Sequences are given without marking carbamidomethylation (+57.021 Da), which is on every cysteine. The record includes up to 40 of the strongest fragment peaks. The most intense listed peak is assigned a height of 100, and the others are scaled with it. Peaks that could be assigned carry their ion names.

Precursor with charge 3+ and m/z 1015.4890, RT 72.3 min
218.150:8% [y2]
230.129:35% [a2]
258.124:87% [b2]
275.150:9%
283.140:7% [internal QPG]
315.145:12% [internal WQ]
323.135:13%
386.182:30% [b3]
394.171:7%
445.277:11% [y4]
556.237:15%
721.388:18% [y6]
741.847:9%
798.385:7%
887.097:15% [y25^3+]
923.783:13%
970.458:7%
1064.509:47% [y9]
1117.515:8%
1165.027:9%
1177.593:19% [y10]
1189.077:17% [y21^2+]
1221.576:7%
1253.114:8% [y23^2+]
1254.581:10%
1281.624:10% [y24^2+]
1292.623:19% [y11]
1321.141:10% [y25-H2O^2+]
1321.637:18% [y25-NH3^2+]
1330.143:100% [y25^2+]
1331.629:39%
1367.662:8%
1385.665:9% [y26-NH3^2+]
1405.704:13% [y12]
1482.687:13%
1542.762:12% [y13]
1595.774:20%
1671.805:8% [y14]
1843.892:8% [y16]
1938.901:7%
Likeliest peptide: AWQPGGAGTDFLTAEHLDLPMDFENIAK
How sure: 0.99
Mass error: +2.2 ppm; Intensity explained: 72%; Bonds covered: 15 of 27; Species: Photorhabdus laumondii; Observed mass: 3043.445 Da

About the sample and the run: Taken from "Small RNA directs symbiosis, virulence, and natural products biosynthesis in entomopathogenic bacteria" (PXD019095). The specimen is from Photorhabdus laumondii. The protease used was trypsin. Instrument used: Q Exactive.